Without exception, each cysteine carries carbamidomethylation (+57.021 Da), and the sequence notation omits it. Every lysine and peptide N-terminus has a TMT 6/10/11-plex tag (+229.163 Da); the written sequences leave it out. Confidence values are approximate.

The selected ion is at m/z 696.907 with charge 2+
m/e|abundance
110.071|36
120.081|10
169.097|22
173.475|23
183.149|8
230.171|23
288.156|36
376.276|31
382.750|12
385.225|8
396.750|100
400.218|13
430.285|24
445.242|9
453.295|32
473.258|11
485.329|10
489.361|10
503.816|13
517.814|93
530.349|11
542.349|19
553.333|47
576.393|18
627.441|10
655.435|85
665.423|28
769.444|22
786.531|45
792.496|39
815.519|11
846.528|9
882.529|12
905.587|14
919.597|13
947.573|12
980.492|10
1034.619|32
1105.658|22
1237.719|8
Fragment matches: y_3 (288.156) | b_3 (485.329) | b_4 (542.349) | b_5 (655.435) | b_6 (792.496) | b_6^2 (396.750) | b_7 (905.587) | b_7^2 (453.295) | b_8 (1034.619) | b_8^2 (517.814) | b_9 (1105.658) | b_9^2 (553.333) | a_5 (627.441) | internal AP (169.097) | immonium H (110.071) | whole tag (230.171)
Leading candidate: LAAGLHLEAPAT [firm]
Chemical formula: C60[13C]4H106N15[15N]O18; Calculated mass: 1391.7976 Da; Matched intensity: 63%; Backbone bonds with an ion: 7 of 11; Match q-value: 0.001; From protein: Ribosomal protein L19 (CHLRE_02g075700v5, A8IA18); Protein positions: 181-192; Species: Chlamydomonas reinhardtii; Order not shown by the fragments: L1-A3, P10-T12

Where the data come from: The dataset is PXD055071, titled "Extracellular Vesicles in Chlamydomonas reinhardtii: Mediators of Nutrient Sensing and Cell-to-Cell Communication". organism=Chlamydomonas reinhardtii. The study examines extracellular vesicles released by the green microalga Chlamydomonas reinhardtii at different growth stages and under nitrogen depletion. EV proteomes were compared across logarithmic growth, nitrogen depletion and plateau (stationary) stage cultures, each in triplicate. Sample conditions: material: extracellular vesicles from culture medium. The digestion used trypsin. Precursors were fragmented using HCD; instrument: Orbitrap Fusion.